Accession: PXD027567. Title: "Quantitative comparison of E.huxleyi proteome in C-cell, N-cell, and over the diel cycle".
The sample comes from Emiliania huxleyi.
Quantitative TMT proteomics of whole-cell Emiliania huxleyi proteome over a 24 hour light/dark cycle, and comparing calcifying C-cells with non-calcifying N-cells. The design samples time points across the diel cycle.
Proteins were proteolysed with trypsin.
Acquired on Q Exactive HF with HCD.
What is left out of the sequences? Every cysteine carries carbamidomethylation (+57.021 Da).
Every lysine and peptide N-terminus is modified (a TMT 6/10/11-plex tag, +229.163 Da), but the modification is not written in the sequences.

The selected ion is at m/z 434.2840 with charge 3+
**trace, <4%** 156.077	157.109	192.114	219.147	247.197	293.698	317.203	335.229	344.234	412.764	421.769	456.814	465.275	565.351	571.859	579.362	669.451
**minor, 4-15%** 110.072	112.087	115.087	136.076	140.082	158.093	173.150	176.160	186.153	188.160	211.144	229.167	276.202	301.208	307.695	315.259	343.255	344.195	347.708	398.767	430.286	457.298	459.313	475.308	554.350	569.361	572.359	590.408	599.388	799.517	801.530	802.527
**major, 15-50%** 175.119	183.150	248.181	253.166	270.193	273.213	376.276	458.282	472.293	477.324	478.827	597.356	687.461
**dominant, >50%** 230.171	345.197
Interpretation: DLRPLTK
Reliability: confident, 99%
Other candidates: none
Modifications: only the fixed ones
Chemical formula: C53[13C]8H107N13[15N]2O15
Calculated mass: 1299.8280 Da
Matched intensity: 52%
Cleavages seen: 6 of 6
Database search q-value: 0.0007
Precursor neutral mass: 1299.830 Da
Residues the ladder does not order: none
Interpreted peaks:
y1 376.276
y2 477.324
y3 590.408
y4 687.461
y4++ 344.234
y6++ 478.827
b1 345.197
b2 458.282
b3++ 307.695
b5++ 412.764
y2-H2O 459.313
y4-H2O 669.451
y4-H2O++ 335.229
b3-NH3 597.356
b4-NH3++ 347.708
a1 317.203
a2 430.286
imm R-NH3 112.087
whole tag 230.171